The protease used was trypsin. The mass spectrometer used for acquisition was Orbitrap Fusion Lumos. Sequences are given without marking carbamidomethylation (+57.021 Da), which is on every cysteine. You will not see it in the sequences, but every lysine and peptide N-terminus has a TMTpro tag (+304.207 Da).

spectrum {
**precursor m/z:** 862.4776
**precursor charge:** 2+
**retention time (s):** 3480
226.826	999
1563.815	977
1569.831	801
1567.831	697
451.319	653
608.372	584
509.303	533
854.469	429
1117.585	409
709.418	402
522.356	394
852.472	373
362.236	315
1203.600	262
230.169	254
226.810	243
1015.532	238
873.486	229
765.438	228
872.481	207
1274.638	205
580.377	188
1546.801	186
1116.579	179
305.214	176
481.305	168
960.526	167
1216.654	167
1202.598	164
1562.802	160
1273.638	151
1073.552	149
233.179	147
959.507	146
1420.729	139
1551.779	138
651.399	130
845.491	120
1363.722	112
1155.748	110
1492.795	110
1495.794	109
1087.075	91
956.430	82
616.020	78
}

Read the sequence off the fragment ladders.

The precursor at m/z 862.4776 with charge 2+ has a neutral mass of 1722.941 Da.

Starting from water plus a proton (19.018), the y series reads from the C-terminus:
y1 451.319: +432.301 = K(+304.21)
y2 522.356: +71.037 = A
y3 651.399: +129.043 = E
y4 765.438: +114.039 = N
y5 852.472: +87.034 = S
y6 1015.532: +163.060 = Y
y7 1116.579: +101.047 = T
Remainder from the last y ion to MH+: 607.37 = a gap, perhaps F + R, after taking off the terminal +304.21

We read the b series from the N-terminus, starting from a proton (1.007):
b1 362.236: +361.229 = G with the terminal +304.21
b2 509.303: +147.067 = F
b3 608.372: +99.069 = V
b4 709.418: +101.046 = T
b5 872.481: +163.063 = Y
b6 959.507: +87.026 = S
b7 1073.552: +114.045 = N
b8 1202.598: +129.046 = E
b9 1273.638: +71.040 = A
Remainder from the last b ion to MH+ minus water: 432.30 = K(+304.21)

matched_peptide = GFVTYSNEAK; calculated_mass = 1722.944 Da.

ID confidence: 0.99
Annotated peaks: y1 (451.319), b3 (608.372), b2 (509.303), b5-H2O (854.469), b4 (709.418), y2 (522.356), y5 (852.472), b1 (362.236), y6 (1015.532), b5 iso1 (873.486), y4 (765.438), b5 (872.481), b9 iso1 (1274.638), a3 (580.377), y7 (1116.579), tag ion (305.214), a2 (481.305), b8 (1202.598), b9 (1273.638), b7 (1073.552), b6 (959.507), y3 (651.399)